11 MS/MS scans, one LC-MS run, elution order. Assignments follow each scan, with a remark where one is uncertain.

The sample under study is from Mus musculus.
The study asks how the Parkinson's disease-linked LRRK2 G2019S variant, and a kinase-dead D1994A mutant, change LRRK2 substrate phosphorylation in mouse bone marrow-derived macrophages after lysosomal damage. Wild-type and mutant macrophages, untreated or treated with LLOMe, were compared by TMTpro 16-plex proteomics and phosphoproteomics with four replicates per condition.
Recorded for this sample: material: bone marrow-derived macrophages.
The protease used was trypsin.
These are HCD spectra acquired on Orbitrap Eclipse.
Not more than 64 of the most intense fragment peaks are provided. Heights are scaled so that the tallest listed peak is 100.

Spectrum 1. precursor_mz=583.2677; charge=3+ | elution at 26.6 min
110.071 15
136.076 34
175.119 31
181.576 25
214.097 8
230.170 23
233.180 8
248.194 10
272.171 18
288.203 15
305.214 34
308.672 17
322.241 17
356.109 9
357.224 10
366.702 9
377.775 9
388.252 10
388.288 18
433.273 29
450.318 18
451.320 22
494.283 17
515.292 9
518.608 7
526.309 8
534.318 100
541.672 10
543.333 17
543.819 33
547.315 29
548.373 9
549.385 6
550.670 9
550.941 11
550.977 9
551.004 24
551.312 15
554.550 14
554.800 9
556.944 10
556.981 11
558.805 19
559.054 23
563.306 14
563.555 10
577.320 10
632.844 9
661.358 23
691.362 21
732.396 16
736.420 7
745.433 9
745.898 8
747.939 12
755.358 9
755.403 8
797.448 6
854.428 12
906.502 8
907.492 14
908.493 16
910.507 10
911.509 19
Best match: (tmtpro)-QNNAYNM(ox)HS(ph)IR
Confidence: confident
PTMs: a TMTpro tag on the N-terminus, oxidation on M7 and phosphorylation on S9; Molecular formula: C63[13C]7H112N21[15N]2O25PS; Cleavages seen: 6 of 10; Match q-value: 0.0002; Source protein: Serine/threonine-protein phosphatase 2A 56 kDa regulatory subunit alpha isoform (Ppp2r5a, Q6PD03)
Fragment annotation: whole tag 305.214, immonium Y 136.076, y1 175.119, b1 433.273, b2 547.315, b3 661.358, y4-H3PO4 494.283, b4 732.396, immonium H 110.071, y2 288.203, y3-H3PO4 357.224, y6-H3PO4 755.358

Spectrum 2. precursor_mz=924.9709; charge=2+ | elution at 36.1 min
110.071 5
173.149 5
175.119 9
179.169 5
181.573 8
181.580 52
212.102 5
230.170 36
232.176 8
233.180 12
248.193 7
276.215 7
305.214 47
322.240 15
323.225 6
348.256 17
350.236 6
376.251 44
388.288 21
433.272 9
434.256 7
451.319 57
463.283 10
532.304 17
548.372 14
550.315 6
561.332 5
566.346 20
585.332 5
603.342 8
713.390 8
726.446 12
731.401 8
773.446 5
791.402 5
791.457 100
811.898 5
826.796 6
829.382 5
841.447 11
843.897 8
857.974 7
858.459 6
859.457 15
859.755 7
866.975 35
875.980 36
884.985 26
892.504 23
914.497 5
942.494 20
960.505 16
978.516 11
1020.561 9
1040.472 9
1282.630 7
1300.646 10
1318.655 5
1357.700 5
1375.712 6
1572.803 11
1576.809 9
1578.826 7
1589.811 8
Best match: (tmtpro)-ASS(ph)AQQTPQDK(tmtpro)
Confidence: confident
PTMs: a TMTpro tag on the N-terminus, phosphorylation on S3 and a TMTpro tag on K11; Molecular formula: C62[13C]14H128N17[15N]4O29P; Cleavages seen: 7 of 10; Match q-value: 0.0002; Source protein: Molybdenum cofactor sulfurase (Mocos, Q14CH1)
Fragment annotation: y4 791.457, y1 451.319, whole tag 305.214, b1 376.251, p-H3PO4²⁺ 875.980, y5 892.504, y2 566.346, b3-H3PO4 532.304, a1 348.256, b7-H3PO4 960.505, b6-H3PO4 859.457, b2 463.283, b10-H3PO4 1300.646, b7-H2O 1040.472, y6 1020.561, b5-H3PO4 731.401, b4-H3PO4 603.342, y10-H3PO4 1375.712, y4-H2O 773.446, b5 829.382

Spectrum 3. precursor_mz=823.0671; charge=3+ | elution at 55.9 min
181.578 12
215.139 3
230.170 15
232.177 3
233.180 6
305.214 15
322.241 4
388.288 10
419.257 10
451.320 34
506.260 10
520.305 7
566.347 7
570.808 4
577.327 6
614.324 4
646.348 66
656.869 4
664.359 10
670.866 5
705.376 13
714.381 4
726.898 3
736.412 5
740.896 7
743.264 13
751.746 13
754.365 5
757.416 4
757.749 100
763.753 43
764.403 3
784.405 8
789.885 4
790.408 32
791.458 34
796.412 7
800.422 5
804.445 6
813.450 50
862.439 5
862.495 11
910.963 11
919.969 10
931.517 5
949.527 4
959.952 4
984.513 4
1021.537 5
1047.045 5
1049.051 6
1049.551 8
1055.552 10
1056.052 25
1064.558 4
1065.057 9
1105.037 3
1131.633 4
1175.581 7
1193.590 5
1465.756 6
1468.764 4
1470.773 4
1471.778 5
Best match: (tmtpro)-NTGS(ph)PGPSRSLS(ph)APQDK(tmtpro)
Confidence: fairly confident
PTMs: a TMTpro tag on the N-terminus, phosphorylation on S4, phosphorylation on S12 and a TMTpro tag on K17; Molecular formula: C85[13C]14H167N25[15N]4O39P2; Cleavages seen: 8 of 16; Source protein: Receptor-interacting serine/threonine-protein kinase 2 (Ripk2, P58801)
Fragment annotation: b4-H3PO4 646.348, y13-H3PO4²⁺ 813.450, y4 791.458, y1 451.320, p-H3PO4³⁺ 790.408, whole tag 305.214, y5 862.495, b1 419.257, y2 566.347, b2 520.305, b3 577.327, b6-H3PO4 800.422, y13²⁺ 862.439, y11-H3PO4²⁺ 736.412, y6-H3PO4 931.517, b12-H3PO4²⁺ 754.365, b11-H3PO4²⁺ 670.866, b16-H3PO4²⁺ 959.952, y8-H3PO4 1131.633, b9-H3PO4²⁺ 570.808, b8-H3PO4 984.513, b13-H3PO4²⁺ 789.885, b10-H3PO4²⁺ 614.324

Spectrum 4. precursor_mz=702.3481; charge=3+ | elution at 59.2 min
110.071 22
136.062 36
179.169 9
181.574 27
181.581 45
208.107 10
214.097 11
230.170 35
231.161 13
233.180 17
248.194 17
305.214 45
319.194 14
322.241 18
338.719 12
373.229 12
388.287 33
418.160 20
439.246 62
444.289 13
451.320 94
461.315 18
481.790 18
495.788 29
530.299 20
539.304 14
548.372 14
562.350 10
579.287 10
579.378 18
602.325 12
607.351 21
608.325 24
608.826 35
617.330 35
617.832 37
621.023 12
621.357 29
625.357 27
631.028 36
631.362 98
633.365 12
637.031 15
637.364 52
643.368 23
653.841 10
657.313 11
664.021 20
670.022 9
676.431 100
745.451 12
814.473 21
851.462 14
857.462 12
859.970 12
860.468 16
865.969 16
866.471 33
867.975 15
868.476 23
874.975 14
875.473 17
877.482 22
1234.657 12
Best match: (tmtpro)-RYPSS(ph)ISSS(ph)PQK(tmtpro)
Confidence: leaning
Also possible: (tmtpro)-RYPS(ph)SISSS(ph)PQK(tmtpro) - doubtful; (tmtpro)-RYPSS(ph)IS(ph)SSPQK(tmtpro) - doubtful
The doubt is over which residue is modified.
Fragment annotation, taking the likeliest candidate: y3 676.431, y1 451.320, b5-H3PO4²⁺ 439.246, whole tag 305.214, b6-H3PO4²⁺ 495.788, b5-H3PO4 877.482, b2-NH3 607.351, y2 579.378, b1 461.315, b7-H3PO4²⁺ 539.304, b1²⁺ 231.161, y3²⁺ 338.719, y4-H3PO4²⁺ 373.229, y4-H3PO4 745.451, y2-NH3 562.350, b7-H2O²⁺ 579.287

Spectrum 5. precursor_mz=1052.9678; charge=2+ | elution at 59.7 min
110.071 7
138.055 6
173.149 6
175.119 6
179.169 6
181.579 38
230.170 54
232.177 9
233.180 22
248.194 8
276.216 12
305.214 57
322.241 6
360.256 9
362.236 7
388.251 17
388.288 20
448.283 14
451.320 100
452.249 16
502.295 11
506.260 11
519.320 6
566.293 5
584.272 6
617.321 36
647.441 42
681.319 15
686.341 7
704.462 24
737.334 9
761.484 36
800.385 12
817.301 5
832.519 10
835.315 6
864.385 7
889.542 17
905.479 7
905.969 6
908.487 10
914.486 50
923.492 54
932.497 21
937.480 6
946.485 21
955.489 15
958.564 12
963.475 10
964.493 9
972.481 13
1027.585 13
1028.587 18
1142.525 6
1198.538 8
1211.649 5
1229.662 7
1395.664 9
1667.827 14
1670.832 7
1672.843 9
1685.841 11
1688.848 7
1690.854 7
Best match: (tmtpro)-M(ox)NDS(ph)NSS(ph)GAGGPVK(tmtpro)
Confidence: leaning
Also possible: (tmtpro)-M(ox)NDSNS(ph)S(ph)GAGGPVK(tmtpro) - doubtful
The doubt is over which residue is modified.
Source protein: Ras-related protein Rab-8B (Rab8b, P61028)
Fragment annotation, taking the likeliest candidate: y1 451.320, whole tag 305.214, y3 647.441, y5 761.484, b3-CH4SO 617.321, y4 704.462, y7 889.542, b1 452.249, b3 681.319, y8-H3PO4 958.564, b2-CH4SO 502.295, y6 832.519, b5-H3PO4 864.385, b2 566.293

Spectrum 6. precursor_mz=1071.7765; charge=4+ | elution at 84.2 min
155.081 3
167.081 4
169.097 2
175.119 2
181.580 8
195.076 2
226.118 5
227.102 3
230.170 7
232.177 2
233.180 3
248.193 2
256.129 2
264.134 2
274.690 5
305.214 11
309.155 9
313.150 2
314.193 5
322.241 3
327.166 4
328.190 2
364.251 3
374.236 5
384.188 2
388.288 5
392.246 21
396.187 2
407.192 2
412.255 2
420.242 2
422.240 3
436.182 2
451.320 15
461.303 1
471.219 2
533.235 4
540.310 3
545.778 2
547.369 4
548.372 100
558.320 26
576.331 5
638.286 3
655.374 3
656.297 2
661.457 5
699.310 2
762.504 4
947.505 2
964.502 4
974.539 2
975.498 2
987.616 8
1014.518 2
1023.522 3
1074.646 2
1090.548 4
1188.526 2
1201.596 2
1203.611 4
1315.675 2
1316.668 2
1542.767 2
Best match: (tmtpro)-SPS(ph)PPPDGS(ph)PAATPEIRVNHEPEPASGASPGATIPK(tmtpro)
Confidence: tentative
Also possible: (tmtpro)-SPS(ph)PPPDGSPAAT(ph)PEIRVNHEPEPASGASPGATIPK(tmtpro) - doubtful; (tmtpro)-SPS(ph)PPPDGSPAATPEIRVNHEPEPAS(ph)GASPGATIPK(tmtpro) - doubtful; (tmtpro)-S(ph)PSPPPDGS(ph)PAATPEIRVNHEPEPASGASPGATIPK(tmtpro) - doubtful
The doubt is over which residue is modified.
Source protein: Myc box-dependent-interacting protein 1 (Bin1, O08539)
Fragment annotation, taking the likeliest candidate: y2 548.372, b3-H3PO4 558.320, b1 392.246, y1 451.320, whole tag 305.214, y7 987.616, y3 661.457, internal PGA 226.118, y2²⁺ 274.690, internal PGAT 327.166, b7-H3PO4 964.502, y4 762.504, b4-H3PO4 655.374, a1 364.251, b3-H2O 638.286, internal PE 227.102, internal PG 155.081, internal PASGAS 471.219, internal PASG 313.150, internal PAS 256.129, b3 656.297, internal PA 169.097, internal PPPD 407.192, internal PASGA 384.188, b9-H3PO4 1188.526, y8 1074.646, a2 461.303

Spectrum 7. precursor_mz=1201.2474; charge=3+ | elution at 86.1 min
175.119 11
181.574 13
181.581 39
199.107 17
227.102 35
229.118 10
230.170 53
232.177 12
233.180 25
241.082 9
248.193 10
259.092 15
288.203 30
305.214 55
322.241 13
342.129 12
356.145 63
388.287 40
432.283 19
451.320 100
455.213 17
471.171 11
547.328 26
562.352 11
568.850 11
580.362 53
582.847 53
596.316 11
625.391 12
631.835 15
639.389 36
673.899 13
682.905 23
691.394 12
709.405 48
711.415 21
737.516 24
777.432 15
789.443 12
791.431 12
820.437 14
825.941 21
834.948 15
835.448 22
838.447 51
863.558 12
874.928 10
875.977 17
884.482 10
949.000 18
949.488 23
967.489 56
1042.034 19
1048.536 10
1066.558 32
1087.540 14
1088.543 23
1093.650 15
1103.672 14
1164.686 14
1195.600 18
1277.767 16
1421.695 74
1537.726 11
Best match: (tmtpro)-K(tmtpro)GS(ph)TEALSGC(cam)SVEADPEEVEEEEK(tmtpro)
Confidence: fairly confident
PTMs: a TMTpro tag on the N-terminus, a TMTpro tag on K1, phosphorylation on S3, carbamidomethylation on C10 and a TMTpro tag on K24; Molecular formula: C129[13C]21H245N30[15N]6O60PS; Cleavages seen: 11 of 23; Source protein: Biorientation of chromosomes in cell division protein 1-like 1 (Bod1l, E9Q6J5)
Fragment annotation: y1 451.320, y9 1421.695, internal PEE 356.145, y5 967.489, whole tag 305.214, y2 580.362, b6-H3PO4²⁺ 582.847, y4 838.447, y3 709.405, b7-H3PO4²⁺ 639.389, internal PE 227.102, y6 1066.558, b5-H3PO4²⁺ 547.328, b1 737.516, y5-H2O 949.488, b8-H3PO4²⁺ 682.905, b11-H3PO4²⁺ iso1 835.448, b9-H3PO4²⁺ 711.415, b15-H3PO4²⁺ 1042.034, b3-H3PO4²⁺ 432.283, y7 1195.600, b13-H3PO4²⁺ 949.000, internal PE-CO 199.107, internal PEEV 455.213, b7-H3PO4 1277.767, b5-H3PO4 1093.650, internal EE 259.092, b11-H3PO4²⁺ 834.948, b6²⁺ 631.835, b6-H3PO4 1164.686, y4-H2O 820.437, b3-H3PO4 863.558, b10-H3PO4²⁺ 791.431, y3-H2O 691.394, internal DPE 342.129, internal DPEE 471.171, y2-H2O 562.352, b5²⁺ 596.316, b11-H2O²⁺ 874.928, b12-H3PO4²⁺ 884.482, internal VE 229.118, internal EE-H2O 241.082

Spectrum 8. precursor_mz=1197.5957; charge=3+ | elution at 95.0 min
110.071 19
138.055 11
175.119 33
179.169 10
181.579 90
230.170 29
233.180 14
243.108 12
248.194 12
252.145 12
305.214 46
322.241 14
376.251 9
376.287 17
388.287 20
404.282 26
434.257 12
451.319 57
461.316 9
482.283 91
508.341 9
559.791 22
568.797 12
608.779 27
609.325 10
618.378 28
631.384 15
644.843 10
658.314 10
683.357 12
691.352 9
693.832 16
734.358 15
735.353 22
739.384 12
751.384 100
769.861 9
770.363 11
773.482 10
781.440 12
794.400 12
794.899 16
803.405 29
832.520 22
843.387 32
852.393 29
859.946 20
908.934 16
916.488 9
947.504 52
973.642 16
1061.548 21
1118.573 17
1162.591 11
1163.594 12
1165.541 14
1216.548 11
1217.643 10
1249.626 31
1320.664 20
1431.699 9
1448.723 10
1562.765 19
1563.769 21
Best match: (tmtpro)-RTSAET(ph)ADVATSELLVNQASTNPVPGDGLHR
Confidence: leaning
Also possible: (tmtpro)-RTS(ph)AETADVATSELLVNQASTNPVPGDGLHR - doubtful; (tmtpro)-RT(ph)SAETADVATSELLVNQASTNPVPGDGLHR - doubtful
The doubt is over which residue is modified.
Source protein: Target of EGR1 protein 1 (Toe1, Q9D2E2)
Fragment annotation, taking the likeliest candidate: y7 751.384, y4 482.283, y9 947.504, whole tag 305.214, y1 175.119, b13-H2O²⁺ 843.387, y12 1249.626, b13-H3PO4²⁺ 803.405, b13²⁺ 852.393, b8²⁺ 608.779, b8-H3PO4²⁺ 559.791, b11-H2O²⁺ 735.353, y15 iso1 1563.769, y10 1061.548, y13 1320.664, b14-H3PO4²⁺ 859.946, y15 1562.765, immonium H 110.071, b8-H3PO4 1118.573, b14²⁺ 908.934, b10²⁺ 693.832, y7-NH3 734.358, b3-H2O 631.384, y11 iso1 1163.594, internal NQ 243.108, b8 1216.548, y11 1162.591, b9²⁺ 658.314, y14 1448.723, b9-H3PO4²⁺ 609.325, b10-H3PO4²⁺ 644.843, b9-H3PO4 1217.643, b1 461.316, y14-NH3 1431.699, b15-H3PO4²⁺ 916.488

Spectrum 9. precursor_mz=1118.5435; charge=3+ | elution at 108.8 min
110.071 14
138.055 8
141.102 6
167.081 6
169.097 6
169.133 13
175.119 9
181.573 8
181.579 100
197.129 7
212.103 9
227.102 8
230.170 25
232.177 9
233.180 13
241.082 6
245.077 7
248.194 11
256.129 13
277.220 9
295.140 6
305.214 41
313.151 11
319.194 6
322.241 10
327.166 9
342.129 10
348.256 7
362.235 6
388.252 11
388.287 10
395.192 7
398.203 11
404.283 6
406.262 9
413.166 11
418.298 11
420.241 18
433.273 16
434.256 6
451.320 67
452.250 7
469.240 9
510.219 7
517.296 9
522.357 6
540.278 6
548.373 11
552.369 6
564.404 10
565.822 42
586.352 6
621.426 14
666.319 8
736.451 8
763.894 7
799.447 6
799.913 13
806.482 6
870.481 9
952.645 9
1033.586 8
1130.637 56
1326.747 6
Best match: (tmtpro)-TPT(ph)PST(ph)PGDTQPNTPAPVPPAEDGIK(tmtpro)
Confidence: doubtful
Also possible: (tmtpro)-TPT(ph)PS(ph)TPGDTQPNTPAPVPPAEDGIK(tmtpro) - doubtful; (tmtpro)-T(ph)PTPST(ph)PGDTQPNTPAPVPPAEDGIK(tmtpro) - doubtful; (tmtpro)-TPTPS(ph)T(ph)PGDTQPNTPAPVPPAEDGIK(tmtpro) - doubtful
The doubt is over which residue is modified.
Fragment annotation, taking the likeliest candidate: y1 451.320, y8 1130.637, y8²⁺ 565.822, whole tag 305.214, y3 621.426, internal PNT 313.151, internal PAED 413.166, y2 564.404, internal TQP 327.166, b1 406.262, y7²⁺ 517.296, y7 1033.586, b3-H2O 666.319, y4 736.451, internal PPAE 395.192, internal PPAED 510.219, b3-H3PO4 586.352, internal PNT-H2O 295.140, y10 1326.747

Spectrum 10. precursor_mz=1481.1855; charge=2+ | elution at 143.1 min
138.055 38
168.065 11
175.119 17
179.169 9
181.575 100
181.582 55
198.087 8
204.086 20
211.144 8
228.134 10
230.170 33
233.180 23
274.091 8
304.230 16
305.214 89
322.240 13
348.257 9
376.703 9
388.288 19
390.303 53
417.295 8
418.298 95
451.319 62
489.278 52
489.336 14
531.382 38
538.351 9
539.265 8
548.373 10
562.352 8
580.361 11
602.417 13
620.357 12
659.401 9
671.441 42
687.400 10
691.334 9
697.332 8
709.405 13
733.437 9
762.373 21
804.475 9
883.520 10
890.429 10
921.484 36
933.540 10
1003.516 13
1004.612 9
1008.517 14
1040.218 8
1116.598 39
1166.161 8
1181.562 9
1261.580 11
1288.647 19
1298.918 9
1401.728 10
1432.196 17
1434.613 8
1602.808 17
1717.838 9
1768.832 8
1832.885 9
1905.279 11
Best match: (tmtpro)-LAS(ph)ETEDNDNSLGDILQASDNLSR
Confidence: leaning
Also possible: (tmtpro)-LASET(ph)EDNDNSLGDILQASDNLSR - doubtful
The doubt is over which residue is modified.
Source protein: ADP-ribosylation factor-binding protein GGA3 (Gga3, Q8BMI3)
Fragment annotation, taking the likeliest candidate: b1 418.298, whole tag 305.214, a1 390.303, y4 489.278, y10 1116.598, y7 762.373, y12 1288.647, y15 1602.808, y1 175.119, p-H3PO4²⁺ 1432.196, b2 489.336, y9 1003.516, b9-H3PO4 1261.580, y13 1401.728, b4-H3PO4 687.400, y8 890.429, y6 691.334, y16 1717.838

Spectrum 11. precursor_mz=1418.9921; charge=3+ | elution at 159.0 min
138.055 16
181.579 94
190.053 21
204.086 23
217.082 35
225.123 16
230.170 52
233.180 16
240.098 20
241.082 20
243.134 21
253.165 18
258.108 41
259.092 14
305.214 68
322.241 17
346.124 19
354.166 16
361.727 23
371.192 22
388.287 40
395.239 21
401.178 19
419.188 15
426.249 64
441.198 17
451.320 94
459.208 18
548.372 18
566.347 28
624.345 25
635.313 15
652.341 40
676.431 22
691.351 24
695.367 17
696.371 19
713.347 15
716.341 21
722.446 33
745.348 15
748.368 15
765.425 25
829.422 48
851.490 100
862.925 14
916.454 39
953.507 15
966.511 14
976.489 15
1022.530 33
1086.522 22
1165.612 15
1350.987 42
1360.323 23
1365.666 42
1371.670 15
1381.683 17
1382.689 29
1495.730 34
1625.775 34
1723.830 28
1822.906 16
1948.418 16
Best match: (ac)-M(ox)IRQELSTS(ph)YQELSEELEQVVENSEQADERDK(tmtpro)
Confidence: tentative
Also possible: (ac)-M(ox)IRQELST(ph)SYQELSEELEQVVENSEQADERDK(tmtpro) - doubtful; (ac)-M(ox)IRQELSTSYQELS(ph)EELEQVVENSEQADERDK(tmtpro) - doubtful; (ac)-M(ox)IRQELSTSY(ph)QELSEELEQVVENSEQADERDK(tmtpro) - doubtful
The doubt is over which residue is modified.
Source protein: Proton-activated chloride channel (Pacc1, Q9D771)
Fragment annotation, taking the likeliest candidate: y4 851.490, y1 451.320, whole tag 305.214, y4²⁺ 426.249, b6 829.422, b5-CH4SO 652.341, b7 916.454, y10 1495.730, y3 722.446, y2 566.347, y12 1723.830, b6-CH4SO 765.425, y9²⁺ 691.351, y3²⁺ 361.727, internal QEL 371.192, b9-H3PO4 1086.522, b1 190.053, b5 716.341, b3-CH4SO 395.239, internal DER 401.178, internal SEE 346.124, internal ELSE 459.208, y9 1381.683, y13 1822.906, y10²⁺ 748.368, y7 1165.612, b8-CH4SO 953.507, y5 966.511